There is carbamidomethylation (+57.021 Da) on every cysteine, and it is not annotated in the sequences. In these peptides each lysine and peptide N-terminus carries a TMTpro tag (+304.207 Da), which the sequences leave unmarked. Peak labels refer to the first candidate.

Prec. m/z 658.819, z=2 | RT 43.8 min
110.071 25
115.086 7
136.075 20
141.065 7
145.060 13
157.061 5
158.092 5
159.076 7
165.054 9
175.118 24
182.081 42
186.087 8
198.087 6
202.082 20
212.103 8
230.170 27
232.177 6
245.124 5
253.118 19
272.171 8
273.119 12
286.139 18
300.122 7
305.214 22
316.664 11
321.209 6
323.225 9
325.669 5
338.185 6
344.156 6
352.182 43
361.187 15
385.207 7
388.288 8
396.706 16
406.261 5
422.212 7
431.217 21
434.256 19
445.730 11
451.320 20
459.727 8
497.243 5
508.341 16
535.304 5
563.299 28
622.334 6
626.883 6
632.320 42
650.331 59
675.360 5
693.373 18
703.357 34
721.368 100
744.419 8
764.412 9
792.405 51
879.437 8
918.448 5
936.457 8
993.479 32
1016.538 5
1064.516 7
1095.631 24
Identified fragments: 721.368 is b4; 650.331 is b3; 792.405 is b5; 182.081 is y1; 632.320 is b3-H2O; 703.357 is b4-H2O; 993.479 is b8; 563.299 is b2; 305.214 is whole tag; 202.082 is internal SGG; 136.075 is imm Y; 253.118 is y2; 434.256 is b1; 693.373 is a4; 145.060 is internal SG; 273.119 is internal ASGG; 764.412 is a5; 879.437 is b6; 936.457 is b7; 186.087 is internal GGA; 141.065 is internal SA-H2O; 159.076 is internal SA; 1064.516 is b9; 622.334 is a3; 406.261 is a1; 535.304 is a2; 918.448 is b7-H2O
Leading candidate: EESAASGGAAY - almost certain
PTMs: only the fixed ones; Formula: C49[13C]7H86N12[15N]2O22; Theoretical neutral mass: 1315.6217 Da; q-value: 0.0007; Protein's organism: Mus musculus; Observed mass: 1315.623 Da; Cleavage: one end was not made by the enzyme

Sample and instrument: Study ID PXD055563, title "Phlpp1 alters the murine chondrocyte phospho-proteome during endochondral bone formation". This sample is of Mus musculus origin. Recorded for this sample: material: chondrocytes; extract: total protein (unenriched); fraction: 04. Digestion of the proteins employed trypsin. MS used: Orbitrap Fusion Lumos.